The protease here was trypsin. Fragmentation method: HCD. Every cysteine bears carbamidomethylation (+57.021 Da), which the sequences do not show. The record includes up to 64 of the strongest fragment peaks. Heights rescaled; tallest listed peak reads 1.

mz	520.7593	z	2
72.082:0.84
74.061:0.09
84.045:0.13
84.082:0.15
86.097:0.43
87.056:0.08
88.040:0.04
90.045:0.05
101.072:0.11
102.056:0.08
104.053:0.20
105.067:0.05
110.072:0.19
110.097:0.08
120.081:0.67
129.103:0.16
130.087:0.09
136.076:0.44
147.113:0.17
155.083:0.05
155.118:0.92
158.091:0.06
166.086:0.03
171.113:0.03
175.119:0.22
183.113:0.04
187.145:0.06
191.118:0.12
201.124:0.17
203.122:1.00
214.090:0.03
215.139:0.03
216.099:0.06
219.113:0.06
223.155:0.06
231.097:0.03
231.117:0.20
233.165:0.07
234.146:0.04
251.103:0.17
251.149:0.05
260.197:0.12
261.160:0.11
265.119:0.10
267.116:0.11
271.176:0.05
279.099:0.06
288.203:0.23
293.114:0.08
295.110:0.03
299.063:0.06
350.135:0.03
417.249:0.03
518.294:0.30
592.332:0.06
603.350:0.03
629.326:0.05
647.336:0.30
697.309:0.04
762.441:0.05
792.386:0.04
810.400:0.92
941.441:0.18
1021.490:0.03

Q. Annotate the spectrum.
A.
175.119  y1
288.203  y2
417.249  y3
518.294  y4
647.336  y5
810.400  y6
941.441  y7
231.117  b2
158.091  y1-NH3
271.176  y2-NH3
629.326  y5-H2O
792.386  y6-H2O
203.122  a2
231.097  internal-ET
265.119  internal-YE-CO
267.116  internal-MY-CO
293.114  internal-YE
295.110  internal-MY
72.082  imm. V
74.061  imm. T
84.045  imm. E-H2O
86.097  imm. L/I
102.056  imm. E
104.053  imm. M
136.076  imm. Y

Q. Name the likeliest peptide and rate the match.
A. VMYETELR
Match confidence: firm, 99%

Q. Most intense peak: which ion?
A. Ion a2 is the peak at m/z 203.122: the first 2 residues (VM), charge 1+, minus CO.